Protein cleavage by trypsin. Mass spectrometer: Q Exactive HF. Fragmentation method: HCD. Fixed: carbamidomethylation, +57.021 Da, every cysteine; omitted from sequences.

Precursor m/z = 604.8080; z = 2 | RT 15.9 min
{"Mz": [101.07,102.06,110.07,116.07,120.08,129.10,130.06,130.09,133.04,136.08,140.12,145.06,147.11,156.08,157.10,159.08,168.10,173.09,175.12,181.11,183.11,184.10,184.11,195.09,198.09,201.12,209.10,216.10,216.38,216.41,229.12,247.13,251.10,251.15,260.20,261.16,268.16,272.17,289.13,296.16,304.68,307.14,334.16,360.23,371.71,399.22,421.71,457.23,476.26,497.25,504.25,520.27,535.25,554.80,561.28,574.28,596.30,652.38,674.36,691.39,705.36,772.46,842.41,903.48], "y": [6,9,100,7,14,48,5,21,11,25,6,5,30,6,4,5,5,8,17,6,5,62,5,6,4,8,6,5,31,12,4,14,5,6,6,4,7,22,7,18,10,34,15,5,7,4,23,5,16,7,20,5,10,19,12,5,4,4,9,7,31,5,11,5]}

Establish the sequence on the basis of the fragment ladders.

At charge 2+, a precursor m/z of 604.8080 gives a neutral mass of 1207.601 Da.

Series: y; read from: C-terminus; start: water plus a proton (19.018):
y1 147.11: +128.09 = K
y2 307.14: +160.03 = C(+57.02)
y(n) 535.25: +228.11 = possibly D + L/I, or E + V, or M + P (order not shown)
y(n) 705.36: +170.11 = possibly A + V, or G + L/I (order not shown)
y(n) 842.41: +137.05 = H
The last y ion falls 366.20 short of MH+, which corresponds to a gap of unknown composition

With a proton (1.007) as the starting point, the b ladder from the N-terminus reads:
b(n) 296.16: +295.15 = a gap of unknown composition
b(n) 504.25: +208.09 = possibly A + H (order not shown)
b(n) 561.28: +57.03 = G
b(n) 674.36: +113.08 = L/I
From the end of the b ladder to the whole peptide (MH+, less water): 516.24 = a gap of unknown composition

The complement of y 842.41 lies 71.05 from b 296.16: A

Result: <gap 295.15>AHGL<gap 228.11>CK, incomplete where a mass is shown. Mass does not tell L from I, so L stands for either.

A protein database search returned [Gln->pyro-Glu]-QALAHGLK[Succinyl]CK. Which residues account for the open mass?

Gap 295.15 -> [Gln->pyro-Glu]-QAL (295.153)
Gap 228.11 -> K[Succinyl] (228.111)
Peptide mass: 1207.602 Da (calculated).

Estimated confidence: high, 99%
Interpreted peaks: 101.07 is Q immonium, 110.07 is H immonium, 129.10 is y1-H2O, 130.09 is y1-NH3, 133.04 is C(cam) immonium, 147.11 is y1, 268.16 is a3, 289.13 is y2-H2O, 296.16 is b3, 307.14 is y2, 399.22 is int(GLK[Succinyl]), 421.71 is y6²⁺, 457.23 is y7²⁺, 476.26 is a5, 504.25 is b5, 535.25 is y3, 561.28 is b6, 596.30 is p-NH3²⁺, 674.36 is b7, 705.36 is y5, 842.41 is y6